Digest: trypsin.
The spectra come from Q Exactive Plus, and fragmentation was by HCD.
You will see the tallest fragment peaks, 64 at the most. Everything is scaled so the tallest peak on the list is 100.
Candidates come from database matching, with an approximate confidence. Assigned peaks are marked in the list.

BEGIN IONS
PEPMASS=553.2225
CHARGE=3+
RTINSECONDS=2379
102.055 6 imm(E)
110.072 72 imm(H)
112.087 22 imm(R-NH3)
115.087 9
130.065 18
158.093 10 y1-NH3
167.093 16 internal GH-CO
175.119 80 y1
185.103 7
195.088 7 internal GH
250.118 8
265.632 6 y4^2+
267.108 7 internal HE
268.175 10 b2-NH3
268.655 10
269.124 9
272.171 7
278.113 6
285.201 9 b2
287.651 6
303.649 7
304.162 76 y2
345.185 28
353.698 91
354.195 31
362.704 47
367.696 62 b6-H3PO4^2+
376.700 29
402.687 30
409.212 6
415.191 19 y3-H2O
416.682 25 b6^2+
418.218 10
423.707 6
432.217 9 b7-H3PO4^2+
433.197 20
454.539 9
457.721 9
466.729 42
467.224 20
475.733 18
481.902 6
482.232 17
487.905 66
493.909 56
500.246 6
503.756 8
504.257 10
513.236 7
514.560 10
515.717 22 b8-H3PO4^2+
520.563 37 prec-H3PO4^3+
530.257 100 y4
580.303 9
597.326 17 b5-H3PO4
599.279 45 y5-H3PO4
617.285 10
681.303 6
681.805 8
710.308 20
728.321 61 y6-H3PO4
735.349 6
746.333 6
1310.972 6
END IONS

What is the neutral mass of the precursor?
1656.646 Da, the result of (m/z minus 1.00728) times 3.

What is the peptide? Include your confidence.
KRS(ph)WGHES(ph)PEER [very strong]